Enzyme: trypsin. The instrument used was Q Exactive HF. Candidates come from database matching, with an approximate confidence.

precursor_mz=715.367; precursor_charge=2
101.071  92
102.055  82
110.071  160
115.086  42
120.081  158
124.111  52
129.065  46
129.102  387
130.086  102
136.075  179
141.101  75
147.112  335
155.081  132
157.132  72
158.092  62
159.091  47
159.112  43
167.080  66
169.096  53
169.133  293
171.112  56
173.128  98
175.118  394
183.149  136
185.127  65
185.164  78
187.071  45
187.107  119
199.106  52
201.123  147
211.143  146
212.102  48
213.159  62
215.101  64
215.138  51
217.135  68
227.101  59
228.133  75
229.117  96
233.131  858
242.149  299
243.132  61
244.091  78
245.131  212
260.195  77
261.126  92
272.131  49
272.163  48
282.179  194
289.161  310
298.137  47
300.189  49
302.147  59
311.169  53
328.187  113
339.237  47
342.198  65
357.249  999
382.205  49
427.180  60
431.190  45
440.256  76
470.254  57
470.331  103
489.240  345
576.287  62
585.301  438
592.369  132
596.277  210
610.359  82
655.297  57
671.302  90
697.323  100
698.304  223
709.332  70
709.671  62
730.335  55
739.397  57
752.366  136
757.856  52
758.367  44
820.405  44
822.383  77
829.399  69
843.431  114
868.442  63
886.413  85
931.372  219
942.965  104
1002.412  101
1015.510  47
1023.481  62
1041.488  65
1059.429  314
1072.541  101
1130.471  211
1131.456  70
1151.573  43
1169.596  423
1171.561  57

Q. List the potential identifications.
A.
- M[Oxidation]IPGFEEGLVGHK	90%

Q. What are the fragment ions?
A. E immonium = 102.055 | H immonium = 110.071 | F immonium = 120.081 | y1-H2O = 129.102 | y1-NH3 = 130.086 | y1 = 147.112 | a2 = 233.131 | b2 = 261.126 | int PGF = 302.147 | int PGFE = 431.190 | y4 = 440.256 | y11-H2O 2+ = 576.287 | y11 2+ = 585.301 | y6 = 610.359 | y7 = 739.397 | y8 = 868.442 | y9 = 1015.510 | y10 = 1072.541 | y11-H2O = 1151.573 | y11 = 1169.596

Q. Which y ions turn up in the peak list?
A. y1, y4, y6, y7, y8, y9, y10 and y11.

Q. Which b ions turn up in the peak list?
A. b2.

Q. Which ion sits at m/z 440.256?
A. Ion y4 is the peak at m/z 440.256: the last 4 residues (VGHK), charge 1+.